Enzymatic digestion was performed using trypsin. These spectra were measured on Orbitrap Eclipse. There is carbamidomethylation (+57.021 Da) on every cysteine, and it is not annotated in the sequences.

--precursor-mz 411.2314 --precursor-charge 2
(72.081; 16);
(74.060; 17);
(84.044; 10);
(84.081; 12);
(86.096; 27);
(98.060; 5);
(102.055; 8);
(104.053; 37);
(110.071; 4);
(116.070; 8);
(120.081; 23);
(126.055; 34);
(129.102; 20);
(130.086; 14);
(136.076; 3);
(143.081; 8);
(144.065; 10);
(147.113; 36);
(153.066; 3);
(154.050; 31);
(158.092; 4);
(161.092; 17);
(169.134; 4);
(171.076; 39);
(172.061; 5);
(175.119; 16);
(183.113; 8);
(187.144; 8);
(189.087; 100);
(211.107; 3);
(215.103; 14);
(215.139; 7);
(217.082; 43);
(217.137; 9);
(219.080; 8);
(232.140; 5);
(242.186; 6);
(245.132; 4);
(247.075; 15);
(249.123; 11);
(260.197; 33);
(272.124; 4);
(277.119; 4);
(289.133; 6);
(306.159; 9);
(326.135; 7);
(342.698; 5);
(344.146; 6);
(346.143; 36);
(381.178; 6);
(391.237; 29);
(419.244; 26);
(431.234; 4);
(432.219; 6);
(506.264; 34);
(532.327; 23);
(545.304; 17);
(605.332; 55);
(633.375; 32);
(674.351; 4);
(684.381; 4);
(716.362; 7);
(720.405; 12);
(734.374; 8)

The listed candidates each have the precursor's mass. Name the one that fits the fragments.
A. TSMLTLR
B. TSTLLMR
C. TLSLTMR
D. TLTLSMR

Choice B, TSTLLMR.

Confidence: secure
Peaks accounted for: 189.087 b2 | 171.076 b2-H2O | 104.053 immonium M | 633.375 y5 | 86.096 immonium L/I | 419.244 y3 | 532.327 y4 | 74.060 a1 | 161.092 a2 | 175.119 y1 | 720.405 y6 | 306.159 y2 | 289.133 y2-NH3 | 272.124 b3-H2O | 158.092 y1-NH3